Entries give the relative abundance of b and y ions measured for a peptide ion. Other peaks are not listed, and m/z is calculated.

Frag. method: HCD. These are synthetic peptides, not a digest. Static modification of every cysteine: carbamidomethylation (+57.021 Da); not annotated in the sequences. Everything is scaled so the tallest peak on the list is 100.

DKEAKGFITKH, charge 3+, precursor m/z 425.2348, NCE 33
156.0768, int 100 <y(1)>
244.1292, int 5 <b(2)>
249.6554, int 2 <y(4)++>
284.1717, int 5 <y(2)>
315.1663, int 1 <b(6)++>
323.1896, int 3 <y(5)++>
351.7003, int 4 <y(6)++>
373.1718, int 5 <b(3)>
385.2194, int 12 <y(3)>
415.7478, int 7 <y(7)++>
444.2089, int 4 <b(4)>
451.2664, int 5 <y(8)++>
498.3035, int 9 <y(4)>
515.7877, int 10 <y(9)++>
559.8138, int 2 <b(10)++>
572.3038, int 2 <b(5)>
645.3719, int 3 <y(5)>
702.3933, int 9 <y(6)>
776.3937, int 2 <b(7)>
889.4778, int 2 <b(8)>
990.5255, int 2 <b(9)>

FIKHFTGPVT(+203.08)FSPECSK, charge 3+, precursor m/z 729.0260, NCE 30
147.1128, int 13 <y(1)>
234.1448, int 6 <y(2)>
261.1598, int 5 <b(2)>
389.2547, int 6 <b(3)>
394.1755, int 22 <y(3)>
464.7556, int 15 <b(8)++>
514.2898, int 14 <b(9)++>
526.3137, int 14 <b(4)>
620.2708, int 100 <y(5)>
673.3820, int 35 <b(5)>
707.3029, int 72 <y(6)>
774.4297, int 25 <b(6)>
831.4512, int 22 <b(7)>
854.3713, int 42 <y(7)>
1027.5724, int 8 <b(9)>

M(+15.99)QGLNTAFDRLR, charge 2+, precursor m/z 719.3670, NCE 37
175.1190, int 100 <y(1)>
276.1013, int 40 <b(2)>
288.2030, int 52 <y(2)>
333.1227, int 31 <b(3)>
439.7458, int 20 <y(7)++>
444.3041, int 96 <y(3)>
496.7672, int 9 <y(8)++>
553.3093, int 10 <y(9)++>
559.3311, int 8 <y(4)>
581.8200, int 26 <y(10)++>
645.8493, int 43 <y(11)++>
706.3995, int 9 <y(5)>
777.4366, int 10 <y(6)>
878.4843, int 7 <y(7)>
992.5272, int 15 <y(8)>
1150.5310, int 8 <b(10)>
1162.6327, int 15 <y(10)>

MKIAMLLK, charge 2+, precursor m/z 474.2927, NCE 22
147.1128, int 6 <y(1)>
260.1427, int 30 <b(2)>
373.2268, int 11 <b(3)>
373.2809, int 2 <y(3)>
408.7724, int 16 <y(7)++>
444.2639, int 1 <b(4)>
504.3214, int 4 <y(4)>
575.3585, int 24 <y(5)>
688.4426, int 100 <y(6)>
801.4725, int 7 <b(7)>
816.5375, int 16 <y(7)>

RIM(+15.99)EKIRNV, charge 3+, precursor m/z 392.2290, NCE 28
118.0863, int 5 <y(1)>
209.1176, int 8 <b(3)++>
232.1292, int 2 <y(2)>
251.1608, int 3 <y(4)++>
270.1924, int 22 <b(2)>
315.2083, int 7 <y(5)++>
337.6863, int 2 <b(5)++>
388.2303, int 37 <y(3)>
394.2284, int 3 <b(6)++>
417.2278, int 20 <b(3)>
453.2473, int 3 <y(7)++>
472.2789, int 5 <b(7)++>
501.3144, int 100 <y(4)>
509.7893, int 2 <y(8)++>
529.3004, int 8 <b(8)++>
546.2704, int 20 <b(4)>
629.4093, int 15 <y(5)>
674.3654, int 5 <b(5)>
758.4519, int 7 <y(6)>

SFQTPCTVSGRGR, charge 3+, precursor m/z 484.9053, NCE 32
175.1190, int 3 <y(1)>
232.1404, int 1 <y(2)>
235.1077, int 12 <b(2)>
266.6512, int 1 <y(5)++>
316.1854, int 1 <y(6)++>
363.1663, int 3 <b(3)>
366.7092, int 4 <y(7)++>
446.7245, int 7 <y(8)++>
464.2140, int 2 <b(4)>
495.2509, int 100 <y(9)++>
532.2950, int 3 <y(5)>
545.7747, int 59 <y(10)++>
609.8040, int 72 <y(11)++>
631.3634, int 2 <y(6)>
683.3383, int 1 <y(12)++>
732.4111, int 2 <y(7)>
892.4418, int 1 <y(8)>
989.4945, int 4 <y(9)>